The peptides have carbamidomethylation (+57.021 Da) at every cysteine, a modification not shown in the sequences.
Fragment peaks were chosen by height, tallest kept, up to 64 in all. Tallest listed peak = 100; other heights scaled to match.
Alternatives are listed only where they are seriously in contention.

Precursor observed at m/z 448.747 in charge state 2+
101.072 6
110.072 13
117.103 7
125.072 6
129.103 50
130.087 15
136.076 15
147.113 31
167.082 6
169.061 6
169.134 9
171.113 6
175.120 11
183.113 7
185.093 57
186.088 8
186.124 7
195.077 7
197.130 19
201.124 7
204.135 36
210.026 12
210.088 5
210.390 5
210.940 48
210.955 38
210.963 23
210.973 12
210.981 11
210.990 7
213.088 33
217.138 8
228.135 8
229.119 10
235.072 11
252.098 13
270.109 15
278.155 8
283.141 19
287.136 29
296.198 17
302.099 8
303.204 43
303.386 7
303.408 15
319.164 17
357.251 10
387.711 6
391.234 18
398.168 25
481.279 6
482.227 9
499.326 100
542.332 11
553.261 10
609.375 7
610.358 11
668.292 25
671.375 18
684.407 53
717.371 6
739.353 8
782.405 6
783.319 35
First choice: DPGQPVVGK 99%
PTMs: none | Formula: C39H65N11O13 | Calculated monoisotopic mass: 895.4763 Da | Cleavages seen: 7 of 8 | Source protein: Sphingosine-1-phosphate lyase (Sply, Q9V7Y2) | Protein positions: 503-511 | Measured neutral mass: 895.479 Da
Interpreted peaks: y(1) +K at 147.113; y(2) +G at 204.135; y(3) +V at 303.204; y(5) +PV at 499.326; y(7) +GQ at 684.407; y(8)^2 +P at 391.234; b(2) +DP at 213.088; b(3) +G at 270.109; b(4) +Q at 398.168; y(1)-H2O at 129.103; y(1)-NH3 at 130.087; y(2)-H2O at 186.124; y(6)-NH3 at 610.358; b(2)-H2O at 195.077; b(3)-H2O at 252.098; a(2) at 185.093; internal PV-CO at 169.134; internal GQ at 186.088; internal PV at 197.130; internal PGQ at 283.141; internal PVV at 296.198; imm. Q at 101.072
Further peaks fit a co-eluting peptide: IDDAYGDK (2+, m/z 448.71): b(2) at 229.119; y(3) at 319.164; y(4) at 482.227; y(5) at 553.261; y(6) at 668.292; y(7) at 783.319

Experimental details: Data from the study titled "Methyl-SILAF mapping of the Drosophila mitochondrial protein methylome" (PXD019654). In terms of species, the sample is from Drosophila melanogaster. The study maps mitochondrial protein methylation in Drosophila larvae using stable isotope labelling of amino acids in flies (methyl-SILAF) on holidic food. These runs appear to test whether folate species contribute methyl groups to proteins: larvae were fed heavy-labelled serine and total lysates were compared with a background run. Protease: trypsin. Peptides were fragmented with HCD.